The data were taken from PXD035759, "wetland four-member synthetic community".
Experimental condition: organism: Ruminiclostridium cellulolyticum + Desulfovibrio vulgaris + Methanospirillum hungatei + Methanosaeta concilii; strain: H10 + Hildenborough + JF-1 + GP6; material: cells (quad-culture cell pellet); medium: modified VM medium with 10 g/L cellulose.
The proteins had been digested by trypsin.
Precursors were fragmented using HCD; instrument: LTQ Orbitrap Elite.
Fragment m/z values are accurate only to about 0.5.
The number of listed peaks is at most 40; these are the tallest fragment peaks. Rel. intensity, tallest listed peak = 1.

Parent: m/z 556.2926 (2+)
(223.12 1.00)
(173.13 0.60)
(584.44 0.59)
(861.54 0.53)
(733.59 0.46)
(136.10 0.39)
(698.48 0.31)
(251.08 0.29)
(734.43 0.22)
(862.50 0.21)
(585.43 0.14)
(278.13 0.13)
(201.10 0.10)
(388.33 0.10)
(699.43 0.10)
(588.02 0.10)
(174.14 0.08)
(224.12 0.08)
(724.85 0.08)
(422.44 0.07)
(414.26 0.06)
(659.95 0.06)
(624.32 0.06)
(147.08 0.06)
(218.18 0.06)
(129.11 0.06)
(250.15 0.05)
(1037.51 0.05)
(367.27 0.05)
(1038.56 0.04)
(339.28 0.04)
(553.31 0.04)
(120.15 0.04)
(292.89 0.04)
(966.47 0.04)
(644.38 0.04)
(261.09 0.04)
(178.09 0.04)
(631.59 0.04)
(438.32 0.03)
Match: SYYNPVGIAK
Match probability: 0.99
Modified residues: none; Calculated monoisotopic mass: 1110.5710 Da; Error: -0.3 ppm; Bonds covered: 6 of 9; Protein match: cellulase (Ccel_0428, B8I5Z4); Protein positions: 817-826; Organism: Ruminiclostridium cellulolyticum
What each peak is:
- 147.08: y1
- 218.18: y2
- 388.33: y4
- 584.44: y6
- 292.89: y6^2+
- 698.48: y7
- 861.54: y8
- 251.08: b2
- 414.26: b3
- 129.11: y1-H2O
- 201.10: y2-NH3
- 223.12: a2
- 136.10: Imm-Y
- 585.43: y6 isotope
- 699.43: y7 isotope
- 862.50: y8 isotope